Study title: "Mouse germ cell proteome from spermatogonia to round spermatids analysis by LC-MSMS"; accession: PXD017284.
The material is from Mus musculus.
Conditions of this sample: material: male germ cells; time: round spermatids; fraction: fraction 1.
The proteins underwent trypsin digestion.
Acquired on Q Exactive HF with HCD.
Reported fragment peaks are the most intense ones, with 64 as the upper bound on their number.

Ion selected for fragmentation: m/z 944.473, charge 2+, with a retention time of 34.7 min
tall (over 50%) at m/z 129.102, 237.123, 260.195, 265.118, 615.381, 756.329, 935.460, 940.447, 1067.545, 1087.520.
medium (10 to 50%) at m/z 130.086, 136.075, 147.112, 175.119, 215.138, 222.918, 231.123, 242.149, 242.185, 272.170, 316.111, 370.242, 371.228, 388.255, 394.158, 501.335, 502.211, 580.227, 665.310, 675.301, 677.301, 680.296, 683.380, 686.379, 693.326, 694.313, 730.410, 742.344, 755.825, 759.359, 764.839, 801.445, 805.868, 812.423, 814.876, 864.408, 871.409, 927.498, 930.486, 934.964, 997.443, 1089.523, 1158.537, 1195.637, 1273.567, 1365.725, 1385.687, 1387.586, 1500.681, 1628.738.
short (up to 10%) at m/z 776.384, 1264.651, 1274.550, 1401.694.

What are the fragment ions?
[(147.112, "y1 +K"), (260.195, "y2 +L"), (388.255, "y3 +Q"), (501.335, "y4 +L"), (615.381, "y5 +N"), (730.410, "y6 +N(+0.98)"), (801.445, "y7 +A"), (930.486, "y8 +E"), (1067.545, "y9 +H"), (1195.637, "y10 +K"), (1365.725, "y12 +GL"), (683.380, "y12²⁺"), (812.423, "y14²⁺ +EE"), (265.118, "b2 +TY"), (394.158, "b3 +E"), (580.227, "b5 +EG"), (1087.520, "b9"), (1158.537, "b10 +A"), (1273.567, "b11 +N(+0.98)"), (1387.586, "b12 +N"), (694.313, "b12²⁺"), (1500.681, "b13 +L"), (1628.738, "b14 +Q"), (814.876, "b14²⁺"), (871.409, "b15²⁺ +L"), (129.102, "y1-H2O"), (130.086, "y1-NH3"), (242.185, "y2-H2O"), (370.242, "y3-H2O"), (371.228, "y3-NH3"), (675.301, "b6-H2O"), (940.447, "b8-H2O"), (742.344, "b13-NH3²⁺"), (805.868, "b14-H2O²⁺"), (237.123, "a2"), (935.460, "precursor-H2O²⁺"), (242.149, "LQ internal"), (316.111, "EEG internal"), (136.075, "immonium Y")]

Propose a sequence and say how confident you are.
1) TYEEGLKHEAN(+0.98)NLQLK, near certain

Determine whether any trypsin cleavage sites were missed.
1 missed: after K7.

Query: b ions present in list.
b2, b3, b5, b9, b10, b11, b12, b13, b14 and b15.

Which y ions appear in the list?
y1, y2, y3, y4, y5, y6, y7, y8, y9, y10, y12 and y14.